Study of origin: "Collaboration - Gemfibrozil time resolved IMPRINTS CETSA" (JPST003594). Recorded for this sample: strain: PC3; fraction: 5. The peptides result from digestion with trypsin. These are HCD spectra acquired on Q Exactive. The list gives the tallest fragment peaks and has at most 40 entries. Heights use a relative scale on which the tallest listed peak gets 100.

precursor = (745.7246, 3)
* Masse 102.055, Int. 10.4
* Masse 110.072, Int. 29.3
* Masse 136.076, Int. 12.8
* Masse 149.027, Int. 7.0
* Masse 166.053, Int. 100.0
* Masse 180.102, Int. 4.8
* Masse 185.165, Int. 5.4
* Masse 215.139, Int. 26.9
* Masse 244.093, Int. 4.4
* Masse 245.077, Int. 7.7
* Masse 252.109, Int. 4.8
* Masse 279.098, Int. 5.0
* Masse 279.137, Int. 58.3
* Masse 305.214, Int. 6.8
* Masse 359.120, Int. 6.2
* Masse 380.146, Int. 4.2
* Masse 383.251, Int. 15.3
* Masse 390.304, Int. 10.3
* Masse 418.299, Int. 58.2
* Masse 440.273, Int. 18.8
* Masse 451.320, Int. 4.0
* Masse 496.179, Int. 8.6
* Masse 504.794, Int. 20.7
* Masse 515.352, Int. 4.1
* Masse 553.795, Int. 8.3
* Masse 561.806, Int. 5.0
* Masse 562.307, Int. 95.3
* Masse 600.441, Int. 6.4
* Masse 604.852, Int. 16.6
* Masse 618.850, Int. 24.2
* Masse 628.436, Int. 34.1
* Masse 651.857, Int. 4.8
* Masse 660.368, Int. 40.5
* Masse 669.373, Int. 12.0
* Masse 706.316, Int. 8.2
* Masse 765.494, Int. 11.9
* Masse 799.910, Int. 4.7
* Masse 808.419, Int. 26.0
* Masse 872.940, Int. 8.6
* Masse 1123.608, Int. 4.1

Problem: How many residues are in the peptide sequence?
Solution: Peptide length = 16 residues.

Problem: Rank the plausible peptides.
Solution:
- (tmtpro)-IPIHNEDITYDELVLM(ox) 0.99

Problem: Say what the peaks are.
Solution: imm(E) 102.055, imm(H) 110.072, imm(Y) 136.076, y1 166.053, y2-CH4SO 215.139, internal NE 244.093, internal ED 245.077, internal HN 252.109, internal YD 279.098, y2 279.137, whole tag 305.214, internal NED 359.120, internal TYD 380.146, b4++ 383.251, a1 390.304, b1 418.299, b5++ 440.273, internal HNED 496.179, b6++ 504.794, b2 515.352, b7-NH3++ 553.795, b7++ 562.307, a3 600.441, b8++ 618.850, b3 628.436, b9-H2O++ 660.368, b9++ 669.373, internal PIHNED 706.316, b4 765.494, b11-NH3++ 799.910, b11++ 808.419, b12++ 872.940, b7 1123.608

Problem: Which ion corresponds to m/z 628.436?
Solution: m/z 628.436 is b3: the first 3 residues (IPI), charge 1+.

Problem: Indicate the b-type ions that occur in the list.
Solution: b1, b2, b3, b4, b5, b6, b7, b8, b9, b11 and b12.

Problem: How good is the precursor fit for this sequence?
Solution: The calculated m/z comes out at 745.7228, for an error of +2.4 ppm.

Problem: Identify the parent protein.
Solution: Protein TFG (TFG, Q92734), residues 24 to 39.